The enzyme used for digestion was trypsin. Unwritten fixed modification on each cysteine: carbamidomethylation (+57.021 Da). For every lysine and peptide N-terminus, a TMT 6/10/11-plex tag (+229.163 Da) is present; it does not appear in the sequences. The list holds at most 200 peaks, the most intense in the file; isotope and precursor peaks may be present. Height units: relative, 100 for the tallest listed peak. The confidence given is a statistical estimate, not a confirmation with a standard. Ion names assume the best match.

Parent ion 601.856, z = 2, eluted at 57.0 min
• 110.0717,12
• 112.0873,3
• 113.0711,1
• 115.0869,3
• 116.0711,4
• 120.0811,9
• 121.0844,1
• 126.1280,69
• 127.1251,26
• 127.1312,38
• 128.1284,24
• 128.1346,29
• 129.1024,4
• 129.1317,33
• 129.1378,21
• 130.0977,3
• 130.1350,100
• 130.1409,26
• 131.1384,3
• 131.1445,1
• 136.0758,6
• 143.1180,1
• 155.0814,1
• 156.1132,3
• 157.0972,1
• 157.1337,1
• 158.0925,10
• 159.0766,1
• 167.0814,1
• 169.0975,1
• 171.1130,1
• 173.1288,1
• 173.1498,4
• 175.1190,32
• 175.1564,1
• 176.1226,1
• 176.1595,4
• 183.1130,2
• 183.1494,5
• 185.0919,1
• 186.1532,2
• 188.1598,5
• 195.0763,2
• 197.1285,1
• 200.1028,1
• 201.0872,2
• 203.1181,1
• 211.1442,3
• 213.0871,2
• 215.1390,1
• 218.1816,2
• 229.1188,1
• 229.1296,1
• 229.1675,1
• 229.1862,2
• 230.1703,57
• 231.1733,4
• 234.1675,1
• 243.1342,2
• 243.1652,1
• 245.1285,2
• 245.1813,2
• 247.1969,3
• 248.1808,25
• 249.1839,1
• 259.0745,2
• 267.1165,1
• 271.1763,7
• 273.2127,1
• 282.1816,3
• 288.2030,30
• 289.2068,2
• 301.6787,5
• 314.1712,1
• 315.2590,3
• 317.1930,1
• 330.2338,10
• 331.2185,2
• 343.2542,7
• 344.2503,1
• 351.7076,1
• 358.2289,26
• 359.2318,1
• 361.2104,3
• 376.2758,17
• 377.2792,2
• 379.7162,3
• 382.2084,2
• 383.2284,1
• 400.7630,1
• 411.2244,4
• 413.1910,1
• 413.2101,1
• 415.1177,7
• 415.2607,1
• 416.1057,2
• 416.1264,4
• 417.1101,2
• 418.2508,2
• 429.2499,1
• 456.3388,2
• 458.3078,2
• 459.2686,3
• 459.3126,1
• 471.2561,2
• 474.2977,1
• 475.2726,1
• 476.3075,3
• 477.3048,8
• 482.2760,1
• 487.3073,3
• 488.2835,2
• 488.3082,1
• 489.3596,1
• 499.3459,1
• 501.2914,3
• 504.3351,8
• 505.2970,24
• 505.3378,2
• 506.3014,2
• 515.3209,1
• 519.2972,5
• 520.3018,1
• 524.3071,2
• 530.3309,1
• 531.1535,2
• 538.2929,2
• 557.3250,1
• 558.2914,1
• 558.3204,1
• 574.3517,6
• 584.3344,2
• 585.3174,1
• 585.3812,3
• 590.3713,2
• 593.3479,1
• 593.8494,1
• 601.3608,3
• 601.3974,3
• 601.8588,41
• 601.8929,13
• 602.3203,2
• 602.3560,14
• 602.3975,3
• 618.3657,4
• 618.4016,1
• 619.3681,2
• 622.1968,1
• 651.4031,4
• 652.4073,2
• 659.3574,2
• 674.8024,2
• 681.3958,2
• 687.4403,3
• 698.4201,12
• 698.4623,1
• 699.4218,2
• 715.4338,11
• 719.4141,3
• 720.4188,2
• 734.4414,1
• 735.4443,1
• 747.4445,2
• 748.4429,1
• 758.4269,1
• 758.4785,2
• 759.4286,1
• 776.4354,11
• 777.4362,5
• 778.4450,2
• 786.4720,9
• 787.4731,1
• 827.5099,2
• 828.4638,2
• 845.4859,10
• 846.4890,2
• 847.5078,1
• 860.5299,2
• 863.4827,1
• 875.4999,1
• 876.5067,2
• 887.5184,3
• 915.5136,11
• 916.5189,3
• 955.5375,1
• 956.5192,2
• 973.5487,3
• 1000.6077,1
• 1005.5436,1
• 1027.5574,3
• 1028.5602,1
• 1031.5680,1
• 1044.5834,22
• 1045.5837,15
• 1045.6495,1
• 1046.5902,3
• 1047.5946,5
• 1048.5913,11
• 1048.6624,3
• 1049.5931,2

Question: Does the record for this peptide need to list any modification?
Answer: None.

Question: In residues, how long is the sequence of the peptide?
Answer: The peptide is 8 residues long.

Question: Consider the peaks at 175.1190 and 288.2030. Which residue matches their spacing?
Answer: Taking the difference yields 113.0840, in agreement with leucine or isoleucine (L/I), residue mass 113.0841.

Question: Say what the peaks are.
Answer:
m/z 175.1190: y1
m/z 288.2030: y2
m/z 488.2835: y4
m/z 698.4201: y6
m/z 845.4859: y7
m/z 358.2289: b1
m/z 505.2970: b2
m/z 715.4338: b4
m/z 786.4720: b5
m/z 915.5136: b6
m/z 158.0925: y1-NH3
m/z 271.1763: y2-NH3
m/z 471.2561: y4-NH3
m/z 681.3958: y6-NH3
m/z 828.4638: y7-NH3
m/z 584.3344: b3-H2O
m/z 585.3174: b3-NH3
m/z 330.2338: a1
m/z 477.3048: a2
m/z 574.3517: a3
m/z 687.4403: a4
m/z 758.4785: a5
m/z 887.5184: a6
m/z 593.3479: prec-NH3++
m/z 601.8588: prec++
m/z 282.1816: int PIA
m/z 314.1712: int IAE
m/z 411.2244: int PIAE
m/z 429.2499: int FPIA
m/z 524.3071: int PIAEL
m/z 112.0873: imm. R-NH3
m/z 120.0811: imm. F
m/z 230.1703: tag ion
m/z 126.1280: tag reporter
m/z 127.1251: tag reporter
m/z 127.1312: tag reporter
m/z 128.1284: tag reporter
m/z 128.1346: tag reporter
m/z 129.1317: tag reporter
m/z 129.1378: tag reporter
m/z 130.1350: tag reporter
m/z 130.1409: tag reporter
m/z 131.1384: tag reporter
m/z 131.1445: tag reporter
m/z 121.0844: imm. F isotope
m/z 176.1226: y1 isotope
m/z 231.1733: tag ion isotope
m/z 289.2068: y2 isotope
m/z 359.2318: b1 isotope
m/z 506.3014: b2 isotope
m/z 593.8494: prec-NH3++ isotope
m/z 602.3560: prec++ isotope
m/z 699.4218: y6 isotope
m/z 787.4731: b5 isotope
m/z 846.4890: y7 isotope
m/z 916.5189: b6 isotope

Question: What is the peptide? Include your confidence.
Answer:
* QFPIAELR (99%)

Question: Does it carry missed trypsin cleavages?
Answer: No.

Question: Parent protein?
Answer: Aspartate-semialdehyde dehydrogenase (asd, Q31M41), residues 37 to 44.

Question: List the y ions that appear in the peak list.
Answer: y1, y2, y4, y6 and y7.